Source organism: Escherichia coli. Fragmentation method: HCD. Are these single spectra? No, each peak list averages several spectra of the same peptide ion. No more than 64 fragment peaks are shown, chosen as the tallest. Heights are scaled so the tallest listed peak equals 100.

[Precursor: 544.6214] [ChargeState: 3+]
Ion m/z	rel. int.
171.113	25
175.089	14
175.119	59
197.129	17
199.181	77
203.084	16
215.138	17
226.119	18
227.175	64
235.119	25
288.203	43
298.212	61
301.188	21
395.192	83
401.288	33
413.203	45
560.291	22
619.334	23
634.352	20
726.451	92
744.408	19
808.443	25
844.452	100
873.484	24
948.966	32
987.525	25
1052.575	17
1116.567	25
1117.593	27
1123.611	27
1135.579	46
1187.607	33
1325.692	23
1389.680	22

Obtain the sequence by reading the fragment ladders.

Neutral mass 1630.842 Da (precursor m/z 544.6214, 3+).

Here is the y series, read from the C-terminus and starting from water plus a proton (19.018):
y1 175.119: +156.101 = R
y2 288.203: +113.084 = L/I
y3 401.288: +113.085 = L/I
y? 726.451: +325.163 = residues not identified by this step
y? 873.484: +147.033 = M(+15.99)
y? 987.525: +114.041 = N
y? 1187.607: +200.082 = a gap that could be A + E
Intact peptide (MH+) less the final y ion: 444.24 = residues not identified by this step

Starting from a proton (1.007), the b series reads from the N-terminus:
b2 227.175: +226.168 = a mass that would fit L/I + L/I
b3 298.212: +71.037 = A

From b 298.212, y 1187.607 and the neutral mass: 147.04 = M(+15.99)

These singly charged ions give only part of the sequence: [226.168]AM(ox)[200.082]NM(ox)[325.163]LLR. Any L could be I.

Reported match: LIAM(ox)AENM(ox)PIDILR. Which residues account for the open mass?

226.168: LI, 226.168 by calculation
200.082: AE, 200.080 by calculation
325.163: PID, 325.164 by calculation
Whole peptide: calculated 1630.842 Da, measured 1630.842.

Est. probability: 99%
Matched peaks:
y1	175.119
y2	288.203
y3	401.288
y6	726.451
y7	873.484
y8	987.525
y10	1187.607
b2	227.175
b3	298.212
y9-CH4SO	1052.575
y10-CH4SO	1123.611
a2	199.181